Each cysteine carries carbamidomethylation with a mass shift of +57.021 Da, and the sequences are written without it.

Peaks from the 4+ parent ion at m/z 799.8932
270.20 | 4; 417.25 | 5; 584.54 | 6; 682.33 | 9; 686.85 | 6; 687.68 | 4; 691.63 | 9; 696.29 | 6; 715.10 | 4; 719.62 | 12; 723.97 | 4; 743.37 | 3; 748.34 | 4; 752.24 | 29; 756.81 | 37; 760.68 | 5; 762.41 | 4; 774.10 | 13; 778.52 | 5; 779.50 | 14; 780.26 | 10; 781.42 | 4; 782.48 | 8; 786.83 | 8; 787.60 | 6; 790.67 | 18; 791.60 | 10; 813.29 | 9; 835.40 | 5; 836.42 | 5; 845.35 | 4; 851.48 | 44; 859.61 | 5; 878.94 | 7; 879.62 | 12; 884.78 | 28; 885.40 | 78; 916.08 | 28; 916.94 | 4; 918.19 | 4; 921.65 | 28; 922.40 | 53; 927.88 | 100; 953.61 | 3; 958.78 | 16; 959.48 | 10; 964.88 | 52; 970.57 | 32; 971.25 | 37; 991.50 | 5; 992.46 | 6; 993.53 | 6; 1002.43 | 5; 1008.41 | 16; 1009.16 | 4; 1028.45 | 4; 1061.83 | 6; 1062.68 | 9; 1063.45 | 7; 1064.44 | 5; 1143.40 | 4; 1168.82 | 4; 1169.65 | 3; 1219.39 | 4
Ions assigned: 584.54 is y10++ | 859.61 is y14++ | 916.08 is y15++ +I | 1168.82 is y20++ | 813.29 is y21+++ +T | 851.48 is y22+++ +N | 884.78 is y23+++ +T | 927.88 is y24+++ +Q | 970.57 is y25+++ +E | 1008.41 is y26+++ +L | 417.25 is b4 | 921.65 is y24-H2O+++ | 270.20 is b3-H2O | 743.37 is b7-NH3 | 779.50 is y13++ or y20+++
Peptide call: SSLEQTNTGGVYEICCTEKPLKELPNTK
Confidence in the match: 0.90
Calculated mass: 3195.5428 Da
Backbone bonds with an ion: 10 of 27
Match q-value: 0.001
Observed mass: 3195.544 Da

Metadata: The sample under study is from Magallana gigas. The sample: material: gill mitochondria; extract: phosphoprotein-enriched mitochondrial proteins. The peptides come from proteins digested with trypsin. Fragment masses are of low resolution, good to about 0.5 m/z.